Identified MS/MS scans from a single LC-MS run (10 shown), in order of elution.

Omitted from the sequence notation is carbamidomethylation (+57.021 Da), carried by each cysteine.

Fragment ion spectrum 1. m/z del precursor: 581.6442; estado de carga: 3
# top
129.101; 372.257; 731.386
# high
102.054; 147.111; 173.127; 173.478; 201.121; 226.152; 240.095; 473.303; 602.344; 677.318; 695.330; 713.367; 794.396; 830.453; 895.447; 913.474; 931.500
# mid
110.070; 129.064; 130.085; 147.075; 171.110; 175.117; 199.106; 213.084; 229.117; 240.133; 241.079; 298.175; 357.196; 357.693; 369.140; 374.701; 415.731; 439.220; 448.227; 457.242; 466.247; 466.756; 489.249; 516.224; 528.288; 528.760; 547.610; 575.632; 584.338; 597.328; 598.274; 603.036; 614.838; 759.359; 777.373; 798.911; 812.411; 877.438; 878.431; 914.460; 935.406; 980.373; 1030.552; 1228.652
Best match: EQEKPTVTVEETPKK
Probability: 0.99
Not ruled out: none
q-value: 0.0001
Ion assignments: 147.111 = y1, 372.257 = y3, 473.303 = y4, 602.344 = y5, 731.386 = y6, 830.453 = y7, 415.731 = y7 2+, 931.500 = y8, 1228.652 = y11, 614.838 = y11 2+, 812.411 = b7, 798.911 = b14 2+, 129.101 = y1-H2O, 130.085 = y1-NH3, 584.338 = y5-H2O, 713.367 = y6-H2O, 357.196 = y6-H2O 2+, 457.242 = y8-H2O 2+, 240.095 = b2-H2O, 241.079 = b2-NH3, 369.140 = b3-H2O, 695.330 = b6-H2O, 794.396 = b7-H2O, 895.447 = b8-H2O, 448.227 = b8-H2O 2+, 677.318 = b12-H2O 2+, 102.054 = a1, 575.632 = p-H2O 3+, 171.110 = int(PT-CO), 173.127 = int(TV-CO), 199.106 = int(PT), 201.121 = int(TV), 226.152 = int(KP), 229.117 = int(VE), 298.175 = int(PTV)

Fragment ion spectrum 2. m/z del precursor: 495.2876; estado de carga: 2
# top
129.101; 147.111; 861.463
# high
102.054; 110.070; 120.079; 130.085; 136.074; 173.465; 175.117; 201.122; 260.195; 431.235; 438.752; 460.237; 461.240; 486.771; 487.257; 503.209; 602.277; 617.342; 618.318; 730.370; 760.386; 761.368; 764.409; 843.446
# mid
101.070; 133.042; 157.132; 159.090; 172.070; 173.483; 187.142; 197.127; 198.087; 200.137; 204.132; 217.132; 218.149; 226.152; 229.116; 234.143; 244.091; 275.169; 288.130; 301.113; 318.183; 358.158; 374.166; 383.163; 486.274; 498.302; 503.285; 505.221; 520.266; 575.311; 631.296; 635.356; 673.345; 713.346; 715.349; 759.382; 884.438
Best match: KPFEEVIK
Probability: 0.99
Not ruled out: none
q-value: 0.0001
Ion assignments: 147.111 = y1, 260.195 = y2, 617.342 = y5, 764.409 = y6, 861.463 = y7, 431.235 = y7 2+, 226.152 = b2, 631.296 = b5, 730.370 = b6, 843.446 = b7, 129.101 = y1-H2O, 130.085 = y1-NH3, 713.346 = b6-NH3, 486.274 = p-H2O 2+, 486.771 = p-NH3 2+, 358.158 = int(EEV), 374.166 = int(PFE), 503.209 = int(PFEE), 505.221 = int(FEEV), 602.277 = int(PFEEV), 102.054 = immonium E, 120.079 = immonium F

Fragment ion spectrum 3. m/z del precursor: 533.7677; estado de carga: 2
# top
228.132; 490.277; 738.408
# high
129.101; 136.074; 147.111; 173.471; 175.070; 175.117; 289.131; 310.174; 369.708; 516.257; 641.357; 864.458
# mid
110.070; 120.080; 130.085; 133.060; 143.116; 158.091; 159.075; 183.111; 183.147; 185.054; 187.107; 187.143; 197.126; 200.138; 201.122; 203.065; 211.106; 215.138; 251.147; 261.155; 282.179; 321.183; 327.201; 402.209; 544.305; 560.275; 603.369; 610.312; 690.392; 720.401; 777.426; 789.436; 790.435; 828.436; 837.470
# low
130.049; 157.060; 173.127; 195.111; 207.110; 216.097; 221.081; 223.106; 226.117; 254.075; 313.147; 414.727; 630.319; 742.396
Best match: DSSSSLETIK
Probability: 0.90
Not ruled out: none
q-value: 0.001
Ion assignments: 147.111 = y1, 490.277 = y4, 603.369 = y5, 690.392 = y6, 777.426 = y7, 864.458 = y8, 203.065 = b2, 129.101 = y1-H2O, 130.085 = y1-NH3, 185.054 = b2-H2O, 175.070 = a2

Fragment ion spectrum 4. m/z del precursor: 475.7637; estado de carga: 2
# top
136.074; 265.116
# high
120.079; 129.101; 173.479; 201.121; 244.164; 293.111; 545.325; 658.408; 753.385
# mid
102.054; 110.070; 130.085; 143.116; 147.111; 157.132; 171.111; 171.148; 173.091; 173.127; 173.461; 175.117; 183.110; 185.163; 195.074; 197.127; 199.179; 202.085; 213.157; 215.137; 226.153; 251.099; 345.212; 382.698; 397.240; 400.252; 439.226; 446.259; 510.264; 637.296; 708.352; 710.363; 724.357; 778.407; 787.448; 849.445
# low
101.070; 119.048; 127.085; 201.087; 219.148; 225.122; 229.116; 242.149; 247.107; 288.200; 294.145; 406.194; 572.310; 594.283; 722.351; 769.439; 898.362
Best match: YELVTTPK
Probability: 0.99
Not ruled out: none
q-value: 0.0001
Ion assignments: 147.111 = y1, 244.164 = y2, 345.212 = y3, 446.259 = y4, 545.325 = y5, 658.408 = y6, 787.448 = y7, 293.111 = b2, 406.194 = b3, 129.101 = y1-H2O, 130.085 = y1-NH3, 226.153 = y2-H2O, 769.439 = y7-H2O, 265.116 = a2, 173.127 = int(VT-CO), 183.110 = int(VT-H2O), 185.163 = int(LV-CO), 201.121 = int(VT), 213.157 = int(LV), 102.054 = immonium E, 136.074 = immonium Y

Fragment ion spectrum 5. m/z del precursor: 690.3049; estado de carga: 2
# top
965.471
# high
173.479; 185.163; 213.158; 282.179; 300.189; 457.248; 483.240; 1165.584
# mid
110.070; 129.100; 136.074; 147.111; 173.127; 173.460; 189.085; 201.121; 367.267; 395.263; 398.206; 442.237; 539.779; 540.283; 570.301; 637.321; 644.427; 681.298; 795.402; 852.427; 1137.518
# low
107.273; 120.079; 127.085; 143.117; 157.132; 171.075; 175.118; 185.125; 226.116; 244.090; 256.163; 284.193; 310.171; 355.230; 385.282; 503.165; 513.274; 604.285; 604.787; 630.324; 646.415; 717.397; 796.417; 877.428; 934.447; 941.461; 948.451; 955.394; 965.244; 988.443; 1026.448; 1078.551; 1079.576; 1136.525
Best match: QDSDGCFIPQGR
Probability: 0.90
Not ruled out: none
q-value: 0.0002
Ion assignments: 175.118 = y1, 457.248 = y4, 717.397 = y6, 877.428 = y7, 934.447 = y8, 1136.525 = y10, 244.090 = b2, 503.165 = b5, 681.298 = p-H2O 2+, 120.079 = immonium F

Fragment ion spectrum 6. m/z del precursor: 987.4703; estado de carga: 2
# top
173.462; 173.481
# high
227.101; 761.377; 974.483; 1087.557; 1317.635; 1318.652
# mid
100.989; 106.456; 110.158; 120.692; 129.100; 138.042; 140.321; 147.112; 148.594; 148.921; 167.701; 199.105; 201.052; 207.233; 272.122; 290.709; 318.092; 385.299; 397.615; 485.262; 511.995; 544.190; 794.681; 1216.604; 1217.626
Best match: SDDPELTELNVNNSDAIK
Probability: 0.90
Not ruled out: none
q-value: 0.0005
Ion assignments: 147.112 = y1, 761.377 = y7, 974.483 = y9, 1087.557 = y10, 1216.604 = y11, 318.092 = b3, 544.190 = b5, 129.100 = y1-H2O

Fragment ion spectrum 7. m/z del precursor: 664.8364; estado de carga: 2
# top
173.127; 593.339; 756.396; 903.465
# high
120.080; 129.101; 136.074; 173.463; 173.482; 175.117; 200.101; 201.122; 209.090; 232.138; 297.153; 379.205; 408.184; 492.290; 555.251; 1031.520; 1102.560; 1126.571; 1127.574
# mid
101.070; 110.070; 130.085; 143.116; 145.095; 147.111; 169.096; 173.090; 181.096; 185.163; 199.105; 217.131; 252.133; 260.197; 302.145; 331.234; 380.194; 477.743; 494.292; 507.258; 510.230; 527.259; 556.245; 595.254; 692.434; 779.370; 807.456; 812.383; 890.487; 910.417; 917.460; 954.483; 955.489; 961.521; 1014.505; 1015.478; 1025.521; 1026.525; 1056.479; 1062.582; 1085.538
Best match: EPAQFYTLFGR
Probability: 0.99
Not ruled out: none
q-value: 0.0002
Ion assignments: 175.117 = y1, 232.138 = y2, 379.205 = y3, 492.290 = y4, 593.339 = y5, 756.396 = y6, 903.465 = y7, 1031.520 = y8, 1102.560 = y9, 507.258 = y8-H2O 2+, 1085.538 = y9-NH3, 209.090 = b2-H2O, 408.184 = b4-H2O, 555.251 = b5-H2O, 199.105 = a2, 169.096 = int(PA), 200.101 = int(AQ), 297.153 = int(PAQ), 510.230 = int(AQFY), 101.070 = immonium Q, 120.080 = immonium F, 136.074 = immonium Y
Probably co-isolated: TVTAM[Oxidation]DVVYALK (2+), giving 147.111 = y1, 201.122 = b2, 260.197 = y2, 331.234 = y3, 494.292 = y4, 807.456 = y7, 954.483 = y8, 1025.521 = y9, 1126.571 = y10

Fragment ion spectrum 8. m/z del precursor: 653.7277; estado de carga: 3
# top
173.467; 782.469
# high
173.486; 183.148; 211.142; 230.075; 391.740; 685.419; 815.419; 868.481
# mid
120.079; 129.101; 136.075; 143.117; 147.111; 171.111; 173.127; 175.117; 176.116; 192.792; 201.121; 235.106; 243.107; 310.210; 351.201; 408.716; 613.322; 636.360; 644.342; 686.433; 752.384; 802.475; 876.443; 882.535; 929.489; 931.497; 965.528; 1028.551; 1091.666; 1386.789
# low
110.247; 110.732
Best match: AVNQSLLAAPLVPPQLTVK
Probability: 0.90
Not ruled out: none
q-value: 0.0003
Ion assignments: 147.111 = y1, 685.419 = y6, 782.469 = y7, 391.740 = y7 2+, 1091.666 = y10, 171.111 = b2, 613.322 = b6, 868.481 = b9, 965.528 = b10, 129.101 = y1-H2O, 143.117 = a2, 310.210 = int(PLV)

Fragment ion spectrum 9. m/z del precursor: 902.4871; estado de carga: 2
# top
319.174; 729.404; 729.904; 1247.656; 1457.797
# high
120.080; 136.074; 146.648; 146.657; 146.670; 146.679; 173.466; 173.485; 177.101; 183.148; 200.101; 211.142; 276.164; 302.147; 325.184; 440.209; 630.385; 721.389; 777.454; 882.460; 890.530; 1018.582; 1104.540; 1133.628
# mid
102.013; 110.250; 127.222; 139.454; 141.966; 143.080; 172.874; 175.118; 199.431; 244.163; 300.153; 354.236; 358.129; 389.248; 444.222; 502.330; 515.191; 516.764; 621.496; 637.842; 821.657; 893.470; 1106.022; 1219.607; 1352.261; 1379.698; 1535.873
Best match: AAGFPLNDQLFQLITR
Probability: 0.90
Not ruled out: none
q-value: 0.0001
Ion assignments: 175.118 = y1, 276.164 = y2, 389.248 = y3, 502.330 = y4, 630.385 = y5, 777.454 = y6, 890.530 = y7, 1018.582 = y8, 1133.628 = y9, 1247.656 = y10, 1457.797 = y12, 729.404 = y12 2+, 143.080 = b2, 200.101 = b3, 444.222 = b5, 893.470 = p-H2O 2+, 183.148 = int(PL-CO), 211.142 = int(PL), 302.147 = int(GFP), 325.184 = int(PLN), 358.129 = int(NDQ), 440.209 = int(PLND), 120.080 = immonium F, 729.904 = y12 2+ 13C

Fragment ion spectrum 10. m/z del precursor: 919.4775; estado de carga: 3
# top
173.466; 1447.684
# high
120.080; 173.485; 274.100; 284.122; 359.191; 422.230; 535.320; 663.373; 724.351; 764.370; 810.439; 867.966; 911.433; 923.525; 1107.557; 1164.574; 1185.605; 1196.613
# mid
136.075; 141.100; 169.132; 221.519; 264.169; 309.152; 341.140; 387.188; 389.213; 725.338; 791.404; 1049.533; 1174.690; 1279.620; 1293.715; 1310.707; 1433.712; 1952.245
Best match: ESGLPPNIIQFLPADGPVFGDAVTSSK
Probability: 0.90
Not ruled out: none
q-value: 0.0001
Ion assignments: 764.370 = y8, 911.433 = y9, 1107.557 = y11, 1164.574 = y12, 1279.620 = y13, 1447.684 = y15, 724.351 = y15 2+, 1185.605 = y23 2+, 274.100 = b3, 387.188 = b4, 1049.533 = b10, 1196.613 = b11, 359.191 = a4, 284.122 = int(PAD), 309.152 = int(PPN), 341.140 = int(PADG), 389.213 = int(IQF), 535.320 = int(PPNII), 663.373 = int(PPNIIQ), 120.080 = immonium F

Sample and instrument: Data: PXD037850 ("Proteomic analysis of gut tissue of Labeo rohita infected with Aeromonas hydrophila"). This one is from Labeo rohita. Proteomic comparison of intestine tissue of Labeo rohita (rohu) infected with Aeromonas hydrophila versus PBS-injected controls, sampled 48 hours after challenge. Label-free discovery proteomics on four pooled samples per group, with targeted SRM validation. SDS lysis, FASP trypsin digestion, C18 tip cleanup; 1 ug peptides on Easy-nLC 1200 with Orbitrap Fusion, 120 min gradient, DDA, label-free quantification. The sample: material: intestine tissue; treatment: vehicle (PBS injection); time: 48 hours post infection. The peptides result from digestion with trypsin. Setup: Orbitrap Fusion, HCD.